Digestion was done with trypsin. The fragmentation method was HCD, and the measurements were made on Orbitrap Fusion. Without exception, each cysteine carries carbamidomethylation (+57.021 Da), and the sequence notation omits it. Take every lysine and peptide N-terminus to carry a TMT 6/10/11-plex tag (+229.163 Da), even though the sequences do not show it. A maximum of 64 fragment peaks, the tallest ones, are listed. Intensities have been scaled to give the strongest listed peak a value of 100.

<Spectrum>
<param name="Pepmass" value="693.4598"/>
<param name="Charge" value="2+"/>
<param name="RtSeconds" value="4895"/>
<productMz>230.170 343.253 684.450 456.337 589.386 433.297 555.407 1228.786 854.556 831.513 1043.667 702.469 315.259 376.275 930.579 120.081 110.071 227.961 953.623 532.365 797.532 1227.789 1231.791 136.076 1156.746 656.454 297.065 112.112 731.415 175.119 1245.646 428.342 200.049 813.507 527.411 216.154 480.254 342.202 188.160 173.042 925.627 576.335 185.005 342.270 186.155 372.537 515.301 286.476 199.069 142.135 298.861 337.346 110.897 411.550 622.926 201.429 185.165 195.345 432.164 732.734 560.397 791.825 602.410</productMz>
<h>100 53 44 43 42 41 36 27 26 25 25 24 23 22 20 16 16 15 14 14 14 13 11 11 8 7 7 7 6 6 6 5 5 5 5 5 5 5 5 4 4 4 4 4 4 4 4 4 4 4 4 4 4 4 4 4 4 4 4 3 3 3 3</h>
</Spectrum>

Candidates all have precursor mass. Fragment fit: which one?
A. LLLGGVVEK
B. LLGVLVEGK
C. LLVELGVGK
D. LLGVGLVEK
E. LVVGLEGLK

Option C. Counting the matched b and y ions gives 5 for A, 7 for B, 15 for C, 5 for D and 3 for E.

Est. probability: 99%
Annotation: 230.170 = tag ion | 343.253 = b1 | 684.450 = b4 | 456.337 = b2 | 589.386 = y4 | 433.297 = y2 | 555.407 = b3 | 854.556 = b6 | 831.513 = y6 | 1043.667 = y8 | 702.469 = y5 | 315.259 = a1 | 376.275 = y1 | 930.579 = y7 | 953.623 = b7 | 532.365 = y3 | 797.532 = b5 | 656.454 = a4 | 428.342 = a2 | 813.507 = y6-H2O | 527.411 = a3 | 342.202 = internal LVE | 925.627 = a7